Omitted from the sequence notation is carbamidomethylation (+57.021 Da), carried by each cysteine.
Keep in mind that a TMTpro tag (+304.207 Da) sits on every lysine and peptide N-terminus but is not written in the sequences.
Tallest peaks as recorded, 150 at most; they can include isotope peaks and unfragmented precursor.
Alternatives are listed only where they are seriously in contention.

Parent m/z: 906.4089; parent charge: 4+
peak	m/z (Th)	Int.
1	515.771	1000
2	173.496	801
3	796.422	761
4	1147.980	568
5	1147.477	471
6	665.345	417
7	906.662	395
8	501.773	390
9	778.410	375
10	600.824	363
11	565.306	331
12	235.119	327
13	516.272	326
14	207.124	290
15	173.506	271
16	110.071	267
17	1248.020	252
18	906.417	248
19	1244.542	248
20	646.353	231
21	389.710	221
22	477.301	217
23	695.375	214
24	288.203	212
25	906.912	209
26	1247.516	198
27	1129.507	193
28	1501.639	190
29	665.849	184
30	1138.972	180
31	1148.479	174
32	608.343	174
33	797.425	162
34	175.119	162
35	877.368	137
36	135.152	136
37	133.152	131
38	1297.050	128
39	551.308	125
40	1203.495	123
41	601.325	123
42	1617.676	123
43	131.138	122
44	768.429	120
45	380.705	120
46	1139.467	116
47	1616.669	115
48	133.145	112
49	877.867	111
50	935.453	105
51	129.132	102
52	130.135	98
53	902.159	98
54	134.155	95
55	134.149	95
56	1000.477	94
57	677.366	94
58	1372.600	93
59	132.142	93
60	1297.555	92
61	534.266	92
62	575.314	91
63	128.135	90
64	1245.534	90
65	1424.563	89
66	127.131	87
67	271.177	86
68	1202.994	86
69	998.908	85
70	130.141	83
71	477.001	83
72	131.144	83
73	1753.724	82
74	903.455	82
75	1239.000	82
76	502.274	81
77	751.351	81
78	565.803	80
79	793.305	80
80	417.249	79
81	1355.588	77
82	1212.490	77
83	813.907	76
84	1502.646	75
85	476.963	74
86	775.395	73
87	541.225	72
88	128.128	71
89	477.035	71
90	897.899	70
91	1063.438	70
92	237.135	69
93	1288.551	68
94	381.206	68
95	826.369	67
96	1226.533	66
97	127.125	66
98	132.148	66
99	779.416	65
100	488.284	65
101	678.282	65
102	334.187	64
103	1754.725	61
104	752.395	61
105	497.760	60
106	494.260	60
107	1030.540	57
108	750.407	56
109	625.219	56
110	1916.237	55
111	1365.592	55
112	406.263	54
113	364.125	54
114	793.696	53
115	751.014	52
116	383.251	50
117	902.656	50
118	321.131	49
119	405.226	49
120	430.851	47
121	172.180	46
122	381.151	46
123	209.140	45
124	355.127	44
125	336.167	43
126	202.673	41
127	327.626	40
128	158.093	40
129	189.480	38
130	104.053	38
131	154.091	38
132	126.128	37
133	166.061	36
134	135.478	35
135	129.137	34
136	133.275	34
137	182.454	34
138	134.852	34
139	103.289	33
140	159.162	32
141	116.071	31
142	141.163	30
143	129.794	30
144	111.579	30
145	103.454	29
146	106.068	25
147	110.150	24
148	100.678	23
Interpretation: TAMSTPHVAEPAENEHDEQDEN[-17.0265]GAEASAELR (prob. 75%) / anything else (prob. 25%)
Observed mass: 3621.606 Da
Fragment assignments: 515.771: b7(2+); 796.422: b5; 1147.980: y21(2+) M+1; 1147.477: y21(2+); 665.345: b10(2+); 906.662: precursor(4+) M+1; 778.410: b5-18; 600.824: b9(2+); 565.306: b8(2+); 235.119: int(PH); 516.272: b7(2+) M+1; 207.124: int(PH-28); 110.071: Imm-H; 1248.020: y23(2+) M+1; 906.417: precursor(4+); 1244.542: y12; 646.353: y6; 477.301: b2; 695.375: b4; 288.203: y2; 906.912: precursor(4+) M+2; 1247.516: y23(2+); 1129.507: y11; 1501.639: y14; 665.849: b10(2+) M+1; 1138.972: y21-17(2+); 1148.479: y21(2+) M+2; 608.343: b3; 797.425: b5 M+1; 175.119: y1; 877.368: y16(2+); 135.152: reporter; 133.152: reporter; 1297.050: y24(2+); 1203.495: y22-18(2+) M+1; 601.325: b9(2+) M+1; 1617.676: y15 M+1; 131.138: reporter; 768.429: a5; 1139.467: y21-17(2+) M+1; 1616.669: y15; 133.145: reporter; 877.867: y16(2+) M+1; 935.453: b15(2+); 129.132: reporter; 130.135: reporter; 902.159: precursor-17(4+); 134.155: reporter; 134.149: reporter; 1000.477: y10; 677.366: b4-18; 1372.600: y13; 132.142: reporter; 1297.555: y24(2+) M+1; 534.266: int(PHVAE); 575.314: y5; 128.135: reporter; 127.131: reporter; 271.177: y2-17; 1202.994: y22-18(2+); 998.908: y18(2+); 130.141: reporter; 131.144: reporter; 1753.724: y16; 903.455: y9; 1239.000: y23-17(2+); 751.351: b18(3+) M+1; 565.803: b8(2+) M+1; 417.249: y3; 813.907: b13(2+); 1502.646: y14 M+1; 775.395: y7; 541.225: int(PAENE); 128.128: reporter; 1063.438: y19(2+); 237.135: int(HV); 1288.551: y24-17(2+); 1226.533: y12-18; 127.125: reporter; 132.148: reporter; 779.416: b5-18 M+1; 488.284: y4; 678.282: int(PAENEH); 334.187: int(PHV); 1754.725: y16 M+1; 1030.540: b7; 1365.592: y25(2+); 406.263: b1; 793.696: b19(3+); 751.014: b18(3+); 405.226: int(PHVA); 381.151: int(NEH); 209.140: int(HV-28); 355.127: int(EN[-17.0265]GA); 336.167: int(TPH); 158.093: y1-17; 104.053: Imm-M; 126.128: reporter; 129.137: reporter

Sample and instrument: Organism of origin: Mus musculus. The digestion used trypsin. The fragmentation method was HCD, and the measurements were made on Orbitrap Fusion.